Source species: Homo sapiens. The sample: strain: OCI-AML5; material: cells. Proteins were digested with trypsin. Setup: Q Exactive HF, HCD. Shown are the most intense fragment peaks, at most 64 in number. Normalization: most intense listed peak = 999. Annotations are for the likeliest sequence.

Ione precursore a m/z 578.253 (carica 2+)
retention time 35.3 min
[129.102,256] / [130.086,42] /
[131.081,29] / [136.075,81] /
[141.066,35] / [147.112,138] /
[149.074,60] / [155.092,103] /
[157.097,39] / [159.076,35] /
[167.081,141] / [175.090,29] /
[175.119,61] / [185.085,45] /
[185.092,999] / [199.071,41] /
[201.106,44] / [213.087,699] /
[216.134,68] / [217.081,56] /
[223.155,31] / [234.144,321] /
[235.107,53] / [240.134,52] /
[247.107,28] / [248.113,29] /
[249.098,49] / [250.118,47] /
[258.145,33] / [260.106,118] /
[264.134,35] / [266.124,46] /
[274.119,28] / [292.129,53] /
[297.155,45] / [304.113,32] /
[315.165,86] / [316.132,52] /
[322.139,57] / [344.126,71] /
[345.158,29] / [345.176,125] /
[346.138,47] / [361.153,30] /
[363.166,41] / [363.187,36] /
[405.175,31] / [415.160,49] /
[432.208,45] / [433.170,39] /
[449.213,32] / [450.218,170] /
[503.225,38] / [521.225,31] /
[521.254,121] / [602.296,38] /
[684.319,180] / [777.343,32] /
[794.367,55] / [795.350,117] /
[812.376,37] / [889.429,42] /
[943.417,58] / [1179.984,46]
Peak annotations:
y1 147.112
y2 234.144
y3 363.187
y4 450.218
y5 521.254
y6 684.319
y7 812.376
y8 943.417
b2 213.087
b3 344.126
y1-18 129.102
y1-17 130.086
y2-18 216.134
y3-18 345.176
y4-18 432.208
y7-18 794.367
y7-17 795.350
a2 185.092
a3 316.132
internal AS-28 131.081
internal AS-18 141.066
internal AS 159.076
internal SE-18 199.071
internal SE 217.081
internal YA 235.107
internal MQ 260.106
internal QY-28 264.134
internal QY 292.129
internal SES 304.113
internal YAS 322.139
internal QYA 363.166
imm. Y 136.075
Best hit: [Delta:H(2)C(2)]-DAMQYASESK
Confidence: 85%
Lower-ranked matches: other [15%]
Theoretical neutral mass: 1154.4914 Da
Matched intensity: 74%
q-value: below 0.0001
Source protein: Clathrin heavy chain 1 (CLTC, Q00610)
Residues: 1536-1545